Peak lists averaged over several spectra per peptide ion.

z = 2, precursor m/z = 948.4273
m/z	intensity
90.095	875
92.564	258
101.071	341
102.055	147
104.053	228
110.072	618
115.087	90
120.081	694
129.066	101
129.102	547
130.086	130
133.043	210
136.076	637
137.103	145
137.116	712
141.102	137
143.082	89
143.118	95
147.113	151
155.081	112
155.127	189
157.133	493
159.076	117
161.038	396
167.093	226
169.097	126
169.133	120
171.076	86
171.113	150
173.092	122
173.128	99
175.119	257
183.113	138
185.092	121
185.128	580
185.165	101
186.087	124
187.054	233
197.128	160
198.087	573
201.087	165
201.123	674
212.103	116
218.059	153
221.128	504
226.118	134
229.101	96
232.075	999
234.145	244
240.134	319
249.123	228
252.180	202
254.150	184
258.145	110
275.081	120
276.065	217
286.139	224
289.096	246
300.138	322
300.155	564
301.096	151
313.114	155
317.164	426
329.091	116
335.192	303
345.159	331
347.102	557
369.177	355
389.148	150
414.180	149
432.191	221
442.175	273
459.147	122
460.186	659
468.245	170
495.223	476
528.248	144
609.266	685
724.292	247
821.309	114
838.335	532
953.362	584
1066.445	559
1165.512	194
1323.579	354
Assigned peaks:
ion	m/z
y1 +K	147.11
y2 +S	234.15
y3 +T	335.19
y4 +C[Carbamidomethyl]	495.22
y5 +N	609.27
y6 +D	724.29
y7 +N	838.34
y8 +D	953.36
y9 +I	1066.45
y10 +V	1165.51
y12 +GT	1323.58
b2 +C[Carbamidomethyl]A	232.08
b3 +I	345.16
b4 +D	460.19
y1-18	129.10
y1-17	130.09
y7-17	821.31
b4-18	442.18
a1	133.04
a3	317.16
a4	432.19
int GTV-18	240.13
int GTV	258.15
int DIG	286.14
int AID	300.16
int DNDN	459.15
Proposed peptide: C[Carbamidomethyl]AIDIGTVIDNDNC[Carbamidomethyl]TSK (very high)
Explained intensity: 39%
Bonds covered: 14 of 16
Protein match: UPF0381 protein YiiS (yiiS, P32162)
Protein positions: 13-29
Taxon: Escherichia coli
Residues the ladder does not order: C1-A2, G6-T7

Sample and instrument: Sample species: Escherichia coli. The technique used to fragment the peptides was HCD.